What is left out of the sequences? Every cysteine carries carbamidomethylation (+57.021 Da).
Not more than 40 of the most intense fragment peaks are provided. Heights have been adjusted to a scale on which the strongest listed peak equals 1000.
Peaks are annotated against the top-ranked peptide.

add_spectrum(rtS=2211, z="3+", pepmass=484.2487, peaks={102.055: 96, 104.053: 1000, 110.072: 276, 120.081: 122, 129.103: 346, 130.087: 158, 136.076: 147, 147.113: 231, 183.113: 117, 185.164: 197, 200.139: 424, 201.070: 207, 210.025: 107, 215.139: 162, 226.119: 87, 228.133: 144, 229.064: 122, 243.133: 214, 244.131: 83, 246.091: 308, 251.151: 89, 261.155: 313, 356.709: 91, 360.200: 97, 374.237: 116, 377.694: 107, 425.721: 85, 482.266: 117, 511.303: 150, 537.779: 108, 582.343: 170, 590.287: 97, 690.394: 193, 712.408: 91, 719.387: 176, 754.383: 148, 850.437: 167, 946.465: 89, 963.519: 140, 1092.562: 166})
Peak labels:
147.113 y(1)
261.155 y(2)
374.237 y(3)
511.303 y(4)
582.343 y(5)
719.387 y(6)
360.200 y(6)(2+)
850.437 y(7)
425.721 y(7)(2+)
963.519 y(8)
482.266 y(8)(2+)
1092.562 y(9)
246.091 b(2)
129.103 y(1)-H2O
130.087 y(1)-NH3
244.131 y(2)-NH3
537.779 y(9)-H2O(2+)
229.064 b(2)-NH3
200.139 internal NI-CO
215.139 internal IE-CO
228.133 internal NI
243.133 internal IE
251.151 internal HI
102.055 Imm-E
104.053 Imm-M
110.072 Imm-H
Candidate sequences:
- MNIELMHAHINK, probability 99%
Formula: C62H103N19O17S2
Monoisotopic mass: 1449.7221 Da
Precursor mass error: +1.5 ppm
Intensity explained: 75%
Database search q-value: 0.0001
Observed mass: 1449.724 Da
Stretches of unproven order: M1-N2

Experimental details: Proteolysis: trypsin. Instrument: Q Exactive; fragmentation: HCD.